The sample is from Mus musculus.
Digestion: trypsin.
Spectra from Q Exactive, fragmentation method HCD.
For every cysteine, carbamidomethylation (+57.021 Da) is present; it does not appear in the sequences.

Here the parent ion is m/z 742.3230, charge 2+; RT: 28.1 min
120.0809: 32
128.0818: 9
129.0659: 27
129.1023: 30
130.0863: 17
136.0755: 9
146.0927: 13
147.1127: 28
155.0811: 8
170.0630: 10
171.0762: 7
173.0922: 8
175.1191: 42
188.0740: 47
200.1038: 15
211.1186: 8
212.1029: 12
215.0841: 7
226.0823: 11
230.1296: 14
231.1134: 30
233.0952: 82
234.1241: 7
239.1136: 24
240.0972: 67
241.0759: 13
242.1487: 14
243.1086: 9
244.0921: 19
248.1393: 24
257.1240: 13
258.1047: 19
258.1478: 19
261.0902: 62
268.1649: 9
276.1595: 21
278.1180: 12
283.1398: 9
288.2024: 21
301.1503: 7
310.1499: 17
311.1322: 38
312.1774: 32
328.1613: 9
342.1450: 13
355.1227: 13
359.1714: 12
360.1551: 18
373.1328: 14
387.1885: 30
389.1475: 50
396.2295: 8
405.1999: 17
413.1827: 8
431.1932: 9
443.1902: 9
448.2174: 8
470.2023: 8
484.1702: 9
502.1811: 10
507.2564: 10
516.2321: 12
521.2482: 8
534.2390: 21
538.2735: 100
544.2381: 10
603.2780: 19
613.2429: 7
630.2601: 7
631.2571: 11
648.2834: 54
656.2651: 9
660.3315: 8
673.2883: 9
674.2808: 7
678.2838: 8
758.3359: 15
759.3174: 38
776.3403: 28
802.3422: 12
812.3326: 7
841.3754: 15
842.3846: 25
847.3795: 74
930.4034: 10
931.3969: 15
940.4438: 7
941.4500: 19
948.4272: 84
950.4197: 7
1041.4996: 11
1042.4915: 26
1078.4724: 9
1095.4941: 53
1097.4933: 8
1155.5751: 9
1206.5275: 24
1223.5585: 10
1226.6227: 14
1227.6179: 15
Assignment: MEQFTAQNEEEK
How sure: very high, 99%
Close rivals: nothing close
Theoretical neutral mass: 1482.6297 Da
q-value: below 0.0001
Species: Mus musculus
Neutral mass: 1482.631 Da
Order not shown by the fragments: M1-E2
Assigned peaks: {"y1": 147.11, "y2": 276.16, "y3": 405.20, "y4": 534.24, "y5": 648.28, "y6": 776.34, "y7": 847.38, "y8": 948.43, "y9": 1095.49, "y10": 1223.56, "b2": 261.09, "b3": 389.15, "y1-H2O": 129.10, "y1-NH3": 130.09, "y2-H2O": 258.15, "y3-H2O": 387.19, "y4-H2O": 516.23, "y5-NH3": 631.26, "y6-H2O": 758.34, "y6-NH3": 759.32, "y8-H2O": 930.40, "y8-NH3": 931.40, "y9-NH3": 1078.47, "y10-NH3": 1206.53, "y10-H2O++": 603.28, "a2": 233.10, "int. TA-H2O": 155.08, "int. TA": 173.09, "int. AQ": 200.10, "int. NE-H2O": 226.08, "int. QN": 243.11, "int. NE": 244.09, "int. TAQ-H2O": 283.14, "int. TAQ": 301.15, "int. NEE-H2O": 355.12, "int. NEE": 373.13, "int. AQNE": 443.19, "int. QFTA": 448.22, "int. NEEE": 502.18, "Imm-F": 120.08}
Probable co-eluting peptide: QQALTVSTDPEHR, charge 2, m/z 741.37; its peaks: y1 175.12, b2 257.12, y2 312.18, b3 328.16, y4 538.27, y7 841.38, y8 940.44, y9 1041.50